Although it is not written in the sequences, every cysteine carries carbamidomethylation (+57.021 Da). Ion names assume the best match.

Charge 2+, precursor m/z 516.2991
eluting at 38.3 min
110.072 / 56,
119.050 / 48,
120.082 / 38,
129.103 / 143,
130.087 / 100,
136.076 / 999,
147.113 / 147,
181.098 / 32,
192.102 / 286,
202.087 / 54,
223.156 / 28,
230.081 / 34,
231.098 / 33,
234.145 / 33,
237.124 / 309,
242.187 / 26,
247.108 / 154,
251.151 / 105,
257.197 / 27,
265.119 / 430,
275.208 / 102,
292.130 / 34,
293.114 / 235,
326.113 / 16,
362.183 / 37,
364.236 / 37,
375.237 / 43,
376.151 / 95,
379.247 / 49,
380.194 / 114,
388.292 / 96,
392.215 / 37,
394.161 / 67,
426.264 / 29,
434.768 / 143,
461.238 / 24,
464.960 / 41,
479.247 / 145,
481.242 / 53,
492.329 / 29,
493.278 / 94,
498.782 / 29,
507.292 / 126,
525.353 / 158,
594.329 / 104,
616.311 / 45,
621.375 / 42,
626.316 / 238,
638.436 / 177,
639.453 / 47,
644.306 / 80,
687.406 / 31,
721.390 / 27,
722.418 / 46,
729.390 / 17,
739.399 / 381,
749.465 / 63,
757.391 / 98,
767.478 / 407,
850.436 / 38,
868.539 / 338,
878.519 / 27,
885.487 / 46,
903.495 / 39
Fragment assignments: 147.113 (y1); 275.208 (y2); 388.292 (y3); 525.353 (y4); 638.436 (y5); 767.478 (y6); 434.768 (y7²⁺); 265.119 (b2); 394.161 (b3); 644.306 (b5); 757.391 (b6); 885.487 (b7); 129.103 (y1-H2O); 130.087 (y1-NH3); 257.197 (y2-H2O); 749.465 (y6-H2O); 375.237 (y6-H2O²⁺); 247.108 (b2-H2O); 376.151 (b3-H2O); 237.124 (a2); 616.311 (a5); 729.390 (a6); 507.292 (parent-H2O²⁺); 223.156 (int. IH-CO); 231.098 (int. TE); 242.187 (int. LK); 251.151 (int. IH); 362.183 (int. EIH-H2O); 364.236 (int. IHL); 379.247 (int. HLK); 380.194 (int. EIH); 481.242 (int. TEIH); 492.329 (int. IHLK); 493.278 (int. EIHL); 110.072 (immonium H); 136.076 (immonium Y)
Best hit: YTEIHLKK [0.99]
Elemental formula: C48H78N12O13 | Theoretical neutral mass: 1030.5811 Da | Explained intensity: 66% | Source protein: N-myc-interactor (NMI, Q13287) | Taxon: Homo sapiens
Likely interfering peptide: YQIFSGTSK [z=2] - 234.145 (y2); 292.130 (b2); 392.215 (y4); 479.247 (y5); 626.316 (y6); 739.399 (y7)

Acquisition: Species sampled: Homo sapiens. Which fragmentation method? HCD.